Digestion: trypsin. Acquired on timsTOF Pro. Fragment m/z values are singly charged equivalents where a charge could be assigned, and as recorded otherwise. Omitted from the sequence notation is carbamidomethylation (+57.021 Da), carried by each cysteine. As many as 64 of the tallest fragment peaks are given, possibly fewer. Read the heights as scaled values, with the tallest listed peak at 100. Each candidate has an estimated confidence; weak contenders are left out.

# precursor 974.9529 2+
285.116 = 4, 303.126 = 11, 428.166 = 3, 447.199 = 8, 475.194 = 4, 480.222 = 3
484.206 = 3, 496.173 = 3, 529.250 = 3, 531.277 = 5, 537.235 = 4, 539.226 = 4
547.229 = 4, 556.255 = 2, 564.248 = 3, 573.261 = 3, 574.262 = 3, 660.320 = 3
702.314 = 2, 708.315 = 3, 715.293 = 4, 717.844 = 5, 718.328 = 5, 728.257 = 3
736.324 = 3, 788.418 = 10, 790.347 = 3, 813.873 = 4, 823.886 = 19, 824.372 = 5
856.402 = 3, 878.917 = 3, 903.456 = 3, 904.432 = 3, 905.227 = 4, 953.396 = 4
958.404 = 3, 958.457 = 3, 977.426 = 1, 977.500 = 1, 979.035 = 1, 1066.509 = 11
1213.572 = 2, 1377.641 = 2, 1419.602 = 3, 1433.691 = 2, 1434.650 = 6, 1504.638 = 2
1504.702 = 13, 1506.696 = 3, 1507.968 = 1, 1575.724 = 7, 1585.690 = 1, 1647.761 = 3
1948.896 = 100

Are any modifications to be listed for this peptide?
No modifications to list.

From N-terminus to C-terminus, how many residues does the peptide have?
The peptide is 17 residues long.

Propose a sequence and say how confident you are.
- SSQAAAGYFYDKEDQIR: 99%

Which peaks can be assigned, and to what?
[(531.277, "y4"), (660.320, "y5"), (788.418, "y6"), (903.456, "y7"), (1066.509, "y8"), (1213.572, "y9"), (1433.691, "y11"), (1504.702, "y12"), (1575.724, "y13"), (823.886, "y14²⁺"), (303.126, "b3"), (573.261, "b7"), (736.324, "b8"), (708.315, "y11-H2O²⁺"), (878.917, "y15-H2O²⁺"), (285.116, "b3-H2O"), (428.166, "b5-NH3"), (718.328, "b8-H2O"), (1948.896, "parent")]

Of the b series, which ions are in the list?
b3, b7 and b8.

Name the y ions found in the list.
y4, y5, y6, y7, y8, y9, y11, y12, y13 and y14.

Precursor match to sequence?
Calculated m/z 974.9554 implies an error of -2.6 ppm.

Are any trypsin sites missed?
The number of missed sites is 1: after K12.